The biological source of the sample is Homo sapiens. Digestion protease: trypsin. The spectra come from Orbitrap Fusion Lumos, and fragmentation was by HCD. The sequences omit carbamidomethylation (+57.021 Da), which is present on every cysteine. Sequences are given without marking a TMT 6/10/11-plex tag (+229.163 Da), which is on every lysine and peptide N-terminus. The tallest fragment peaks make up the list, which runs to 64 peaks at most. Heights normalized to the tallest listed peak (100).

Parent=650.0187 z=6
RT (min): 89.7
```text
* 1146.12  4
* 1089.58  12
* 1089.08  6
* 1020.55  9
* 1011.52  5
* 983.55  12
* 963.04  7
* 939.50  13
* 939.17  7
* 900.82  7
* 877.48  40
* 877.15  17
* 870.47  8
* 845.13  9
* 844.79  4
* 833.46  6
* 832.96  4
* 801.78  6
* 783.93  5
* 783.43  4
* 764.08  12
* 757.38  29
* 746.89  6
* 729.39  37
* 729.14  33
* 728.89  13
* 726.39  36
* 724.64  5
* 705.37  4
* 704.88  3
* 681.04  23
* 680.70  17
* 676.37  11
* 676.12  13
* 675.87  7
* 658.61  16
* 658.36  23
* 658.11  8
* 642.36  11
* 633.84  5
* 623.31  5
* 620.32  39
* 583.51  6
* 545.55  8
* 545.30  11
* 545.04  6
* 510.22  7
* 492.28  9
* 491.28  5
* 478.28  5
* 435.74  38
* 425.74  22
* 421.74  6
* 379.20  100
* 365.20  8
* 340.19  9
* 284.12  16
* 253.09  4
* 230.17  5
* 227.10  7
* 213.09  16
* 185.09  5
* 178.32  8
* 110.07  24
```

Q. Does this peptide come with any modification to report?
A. None to report.

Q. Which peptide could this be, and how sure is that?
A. NFEHLIPDAPELIHDFLVNEKDASCKR
Probability: 99%
Other possibilities: n/a

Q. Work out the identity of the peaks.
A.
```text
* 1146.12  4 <n/a>
* 1089.58  12 <y14(2+) M+1>
* 1089.08  6 <y14(2+)>
* 1020.55  9 <y13(2+)>
* 1011.52  5 <n/a>
* 983.55  12 <b6>
* 963.04  7 <y12(2+)>
* 939.50  13 <y20(3+) M+1>
* 939.17  7 <y20(3+)>
* 900.82  7 <y19(3+)>
* 877.48  40 <y18(3+) M+1>
* 877.15  17 <y18(3+)>
* 870.47  8 <b5>
* 845.13  9 <y17(3+) M+1>
* 844.79  4 <y17(3+)>
* 833.46  6 <y10(2+) M+1>
* 832.96  4 <y10(2+)>
* 801.78  6 <y16(3+)>
* 783.93  5 <y9(2+) M+1>
* 783.43  4 <y9(2+)>
* 764.08  12 <y15(3+)>
* 757.38  29 <b4>
* 746.89  6 <b11(2+)>
* 729.39  37 <a4>
* 729.14  33 <n/a>
* 728.89  13 <n/a>
* 726.39  36 <y14(3+)>
* 724.64  5 <n/a>
* 705.37  4 <n/a>
* 704.88  3 <n/a>
* 681.04  23 <y13(3+) M+1>
* 680.70  17 <y13(3+)>
* 676.37  11 <ASCK internal>
* 676.12  13 <n/a>
* 675.87  7 <n/a>
* 658.61  16 <n/a>
* 658.36  23 <n/a>
* 658.11  8 <n/a>
* 642.36  11 <y12(3+)>
* 633.84  5 <b9(2+)>
* 623.31  5 <PDAPEL internal>
* 620.32  39 <b3>
* 583.51  6 <n/a>
* 545.55  8 <n/a>
* 545.30  11 <n/a>
* 545.04  6 <n/a>
* 510.22  7 <PDAPE internal>
* 492.28  9 <b6(2+)>
* 491.28  5 <b2>
* 478.28  5 <n/a>
* 435.74  38 <b5(2+)>
* 425.74  22 <y5(2+)>
* 421.74  6 <n/a>
* 379.20  100 <b4(2+)>
* 365.20  8 <n/a>
* 340.19  9 <PEL internal>
* 284.12  16 <PDA internal>
* 253.09  4 <HD internal>
* 230.17  5 <cleaved tag>
* 227.10  7 <PE internal>
* 213.09  16 <PD internal>
* 185.09  5 <PD-28 internal>
* 178.32  8 <n/a>
* 110.07  24 <immonium H>
```

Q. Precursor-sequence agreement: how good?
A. theoretical_mz=650.0191; error=-0.5 ppm.

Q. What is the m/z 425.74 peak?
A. You are looking at y5(2+) at m/z 425.74, which corresponds to the last 5 residues (ASCKR), charge 2+.

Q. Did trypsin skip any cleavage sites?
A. 2 missed, following K21 and K26.